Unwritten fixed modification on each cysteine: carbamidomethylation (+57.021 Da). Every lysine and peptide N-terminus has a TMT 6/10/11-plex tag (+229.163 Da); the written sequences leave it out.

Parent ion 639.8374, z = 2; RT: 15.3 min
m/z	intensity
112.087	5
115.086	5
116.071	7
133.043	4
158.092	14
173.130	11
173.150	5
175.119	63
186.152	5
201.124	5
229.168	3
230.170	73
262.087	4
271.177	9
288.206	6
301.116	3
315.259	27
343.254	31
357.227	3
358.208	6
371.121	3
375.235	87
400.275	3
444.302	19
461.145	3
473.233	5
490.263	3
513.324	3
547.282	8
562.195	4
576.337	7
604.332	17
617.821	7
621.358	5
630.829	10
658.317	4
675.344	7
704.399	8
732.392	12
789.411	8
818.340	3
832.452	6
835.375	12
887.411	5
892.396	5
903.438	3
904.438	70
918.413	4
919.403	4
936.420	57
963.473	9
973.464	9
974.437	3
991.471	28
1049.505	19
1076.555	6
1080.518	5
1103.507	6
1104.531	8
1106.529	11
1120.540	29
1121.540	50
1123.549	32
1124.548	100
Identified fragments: 175.119 -> y1; 288.206 -> y2; 375.235 -> y3; 490.263 -> y4; 547.282 -> y5; 675.344 -> y6; 835.375 -> y7; 936.420 -> y8; 343.254 -> b1; 444.302 -> b2; 604.332 -> b3; 732.392 -> b4; 789.411 -> b5; 904.438 -> b6; 991.471 -> b7; 158.092 -> y1-17; 271.177 -> y2-17; 357.227 -> y3-18; 358.208 -> y3-17; 473.233 -> y4-17; 658.317 -> y6-17; 818.340 -> y7-17; 918.413 -> y8-18; 887.411 -> b6-17; 973.464 -> b7-18; 974.437 -> b7-17; 315.259 -> a1; 576.337 -> a3; 704.399 -> a4; 963.473 -> a7; 630.829 -> precursor-18^2; 173.130 -> int SL-28; 201.124 -> int SL; 262.087 -> int TC; 301.116 -> int QGD; 461.145 -> int CQGD; 112.087 -> R-17 immonium; 133.043 -> C(cam) immonium; 230.170 -> tag ion
Putative IDs:
#1 ITCQGDSLR | confident, 99%
Formula: C49[13C]4H92N15[15N]O18S | Bond coverage: 8 of 8 | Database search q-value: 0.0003 | Measured neutral mass: 1277.660 Da

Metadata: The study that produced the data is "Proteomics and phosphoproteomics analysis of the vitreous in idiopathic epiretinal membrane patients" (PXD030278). In terms of species, the sample is from Homo sapiens. Sample details: material: vitreous humor. Peptides were generated by digestion with trypsin. Instrument: Orbitrap Exploris 480, HCD.